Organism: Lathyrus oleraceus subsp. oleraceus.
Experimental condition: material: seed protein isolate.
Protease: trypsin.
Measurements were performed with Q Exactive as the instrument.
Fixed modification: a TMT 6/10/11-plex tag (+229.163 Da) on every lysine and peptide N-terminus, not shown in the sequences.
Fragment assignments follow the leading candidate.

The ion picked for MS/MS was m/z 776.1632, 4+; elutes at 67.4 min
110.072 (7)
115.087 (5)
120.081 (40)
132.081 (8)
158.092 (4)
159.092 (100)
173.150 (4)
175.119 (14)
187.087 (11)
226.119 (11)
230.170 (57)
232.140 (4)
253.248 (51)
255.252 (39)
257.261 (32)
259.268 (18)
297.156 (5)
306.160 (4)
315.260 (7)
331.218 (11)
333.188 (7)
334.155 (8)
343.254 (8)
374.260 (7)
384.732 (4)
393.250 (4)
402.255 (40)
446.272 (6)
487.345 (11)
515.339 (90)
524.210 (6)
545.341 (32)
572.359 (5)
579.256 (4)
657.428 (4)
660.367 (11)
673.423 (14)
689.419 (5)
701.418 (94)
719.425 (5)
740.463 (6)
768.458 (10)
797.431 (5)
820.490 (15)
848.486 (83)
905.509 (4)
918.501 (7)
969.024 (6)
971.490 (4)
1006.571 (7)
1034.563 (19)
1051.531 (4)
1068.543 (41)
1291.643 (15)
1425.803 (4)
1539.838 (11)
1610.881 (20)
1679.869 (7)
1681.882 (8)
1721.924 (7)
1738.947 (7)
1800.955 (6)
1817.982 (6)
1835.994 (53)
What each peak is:
- 110.07: immonium H
- 120.08: immonium F
- 158.09: y_1-NH3
- 159.09: immonium W
- 175.12: y_1
- 226.12: int(PQ)
- 230.17: tag ion
- 232.14: y_2
- 297.16: int(PQA)
- 306.16: int(WF-CO)
- 331.22: b_1
- 333.19: y_3
- 334.16: int(WF)
- 374.26: a_2
- 402.26: b_2
- 446.27: y_4
- 487.35: a_3
- 515.34: b_3
- 524.21: int(PSSHD)
- 545.34: y_5
- 660.37: y_6
- 673.42: a_4
- 701.42: b_4
- 768.46: int(PQANK)
- 797.43: y_7
- 820.49: a_5
- 848.49: b_5
- 918.50: y_15^2+
- 969.02: y_16^2+
- 971.49: y_9
- 1006.57: a_6
- 1034.56: b_6
- 1068.54: y_10
- 1425.80: y_11
- 1539.84: y_12
- 1610.88: y_13
- 1721.92: y_14-NH3
- 1738.95: y_14
- 1817.98: y_15-H2O
- 1835.99: y_15
Candidates, best first:
* TAIWFWMTPQANKPSSHDVITGR: 99%
PTMs: only the fixed ones | Chemical formula: C136[13C]8H219N35[15N]2O37S | Theoretical neutral mass: 3100.6322 Da | Share of listed intensity explained: 77% | Cleavages seen: 21 of 22 | Precursor neutral mass: 3100.624 Da